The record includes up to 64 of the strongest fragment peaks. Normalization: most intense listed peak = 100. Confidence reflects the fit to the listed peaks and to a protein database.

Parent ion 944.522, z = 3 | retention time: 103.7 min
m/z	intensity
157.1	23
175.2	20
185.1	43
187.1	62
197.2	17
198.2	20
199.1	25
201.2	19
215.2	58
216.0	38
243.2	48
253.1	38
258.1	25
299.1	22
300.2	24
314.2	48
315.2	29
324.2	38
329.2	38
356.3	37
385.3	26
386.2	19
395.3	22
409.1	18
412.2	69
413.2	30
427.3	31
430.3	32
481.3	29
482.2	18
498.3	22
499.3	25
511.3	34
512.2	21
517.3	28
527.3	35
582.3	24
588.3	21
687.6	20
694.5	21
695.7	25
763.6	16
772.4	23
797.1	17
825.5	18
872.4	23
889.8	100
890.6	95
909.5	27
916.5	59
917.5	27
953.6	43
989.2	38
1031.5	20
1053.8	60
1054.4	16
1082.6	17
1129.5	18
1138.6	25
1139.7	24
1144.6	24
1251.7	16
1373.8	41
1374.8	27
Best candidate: TLNTVALELVPSNLDLGTAHALAELQK [90%]
Modified residues: none
Calculated monoisotopic mass: 2830.5440 Da
Backbone bonds with an ion: 10 of 26
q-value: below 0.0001
Taxon: Mycolicibacterium smegmatis
Measured neutral mass: 2830.544 Da
Labelled peaks: a(2) 187.1; b(2)-H2O 197.2; b(2) 215.2; y(2)-NH3 258.1; b(3) 329.2; b(4)-H2O 412.2; b(4) 430.3; y(4)-H2O 499.3; b(5)-H2O 511.3; y(4) 517.3; b(6)-H2O 582.3; y(5) 588.3; y(7) 772.4; b(8)-NH3 825.5; y(17)++ 889.8; y(8) 909.5; y(11) 1138.6; y(12) 1251.7

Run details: Sample: Mycolicibacterium smegmatis. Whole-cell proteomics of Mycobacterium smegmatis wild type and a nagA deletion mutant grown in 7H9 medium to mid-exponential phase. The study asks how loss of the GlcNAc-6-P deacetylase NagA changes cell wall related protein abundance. Sample details: material: whole cells; medium: Middlebrook 7H9; time: mid-exponential phase (OD600 0.8); genotype: nagA deletion mutant. Proteolysis: trypsin. Acquired on Orbitrap Fusion. Fragments were measured at unit resolution, so match them within 0.5 m/z.